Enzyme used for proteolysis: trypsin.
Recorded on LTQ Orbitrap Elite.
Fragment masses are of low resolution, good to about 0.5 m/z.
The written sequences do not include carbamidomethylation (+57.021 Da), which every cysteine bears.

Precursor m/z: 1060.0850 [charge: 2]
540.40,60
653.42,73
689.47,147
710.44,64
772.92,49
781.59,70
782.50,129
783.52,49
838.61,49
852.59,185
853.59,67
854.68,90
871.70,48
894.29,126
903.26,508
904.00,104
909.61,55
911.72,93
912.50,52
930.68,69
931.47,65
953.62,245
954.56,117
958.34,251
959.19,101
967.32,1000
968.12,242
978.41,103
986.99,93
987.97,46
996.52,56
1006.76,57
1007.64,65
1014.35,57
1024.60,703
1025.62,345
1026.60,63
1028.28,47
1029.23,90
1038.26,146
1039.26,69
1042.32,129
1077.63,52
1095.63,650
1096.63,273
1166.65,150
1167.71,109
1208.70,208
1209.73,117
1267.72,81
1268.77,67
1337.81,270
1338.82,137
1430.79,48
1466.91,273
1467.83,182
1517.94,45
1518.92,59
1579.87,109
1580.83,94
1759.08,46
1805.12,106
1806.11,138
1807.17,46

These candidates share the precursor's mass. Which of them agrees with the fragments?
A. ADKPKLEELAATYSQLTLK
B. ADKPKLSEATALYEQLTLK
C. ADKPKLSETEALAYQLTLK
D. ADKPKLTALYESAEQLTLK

A, peptide ADKPKLEELAATYSQLTLK. Matches among the b and y ions: 24 for A, 15 for B, 13 for C and 13 for D.

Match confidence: 99%
Ions assigned:
b5: 540.40
b6: 653.42
y6: 689.47
y14-18(2+): 781.59
b7: 782.50
b7+i: 783.52
y7: 852.59
y7+i: 853.59
y15(2+): 854.68
y16(2+): 903.26
b17(2+): 930.68
y8: 953.62
y8+i: 954.56
y17(2+): 967.32
a9: 996.52
y9 or b9: 1024.60
y10: 1095.63
y10+i: 1096.63
b11: 1166.65
b11+i: 1167.71
y11: 1208.70
y11+i: 1209.73
b12: 1267.72
b12+i: 1268.77
y12: 1337.81
y12+i: 1338.82
b13: 1430.79
y13: 1466.91
y13+i: 1467.83
b14: 1517.94
y14: 1579.87
y14+i: 1580.83
b16: 1759.08
y16: 1805.12
y16+i: 1806.11